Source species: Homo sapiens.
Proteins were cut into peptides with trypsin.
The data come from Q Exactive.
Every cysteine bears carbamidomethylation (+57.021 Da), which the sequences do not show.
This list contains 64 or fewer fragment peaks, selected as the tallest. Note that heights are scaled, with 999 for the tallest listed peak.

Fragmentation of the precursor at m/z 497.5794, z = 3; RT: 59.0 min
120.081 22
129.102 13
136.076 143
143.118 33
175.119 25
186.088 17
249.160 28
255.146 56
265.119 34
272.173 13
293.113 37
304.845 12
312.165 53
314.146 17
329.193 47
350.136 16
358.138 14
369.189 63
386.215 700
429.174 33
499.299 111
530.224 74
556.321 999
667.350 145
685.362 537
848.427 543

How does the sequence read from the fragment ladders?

For the precursor at m/z 497.5794 in charge state 3+, the neutral mass is 1489.716 Da.

Take water plus a proton (19.018) as the start and read the y series from the C-terminus:
y1 175.119: +156.101 = R
y2 272.173: +97.054 = P
y3 329.193: +57.020 = G
y4 386.215: +57.022 = G
y5 499.299: +113.084 = L/I
y6 556.321: +57.022 = G
y7 685.362: +129.041 = E
y8 848.427: +163.065 = Y
What remains between the final y ion and the whole peptide (MH+)? 642.30 = a gap that this step does not resolve

Beginning at a proton (1.007), read the b ions from the N-terminus:
b2 186.088: +185.081 = perhaps A + N, or G + Q (order unknown)
b3 314.146: +128.058 = Q
b4 429.174: +115.028 = D
b5 530.224: +101.050 = T

The complement of y 848.427 lies 113.08 from b 530.224: L/I

The steps fix <185.081>QDTLYEGLGGPR, where a mass stands for residues that they leave open. I and L are not distinguished.

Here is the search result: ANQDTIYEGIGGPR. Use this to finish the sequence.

- AN: calculated 185.080, observed 185.081
Total: 1489.716 Da calculated, 1489.716 Da from the precursor.

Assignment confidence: firm
Annotated peaks: 136.08 (Y immonium), 175.12 (y1), 186.09 (b2), 255.15 (y2-NH3), 265.12 (internal YE-CO), 272.17 (y2), 293.11 (internal YE), 312.17 (y3-NH3), 314.15 (b3), 329.19 (y3), 350.14 (internal YEG), 358.14 (internal NQD), 369.19 (y4-NH3), 386.22 (y4), 429.17 (b4), 499.30 (y5), 530.22 (b5), 556.32 (y6), 667.35 (y7-H2O), 685.36 (y7), 848.43 (y8)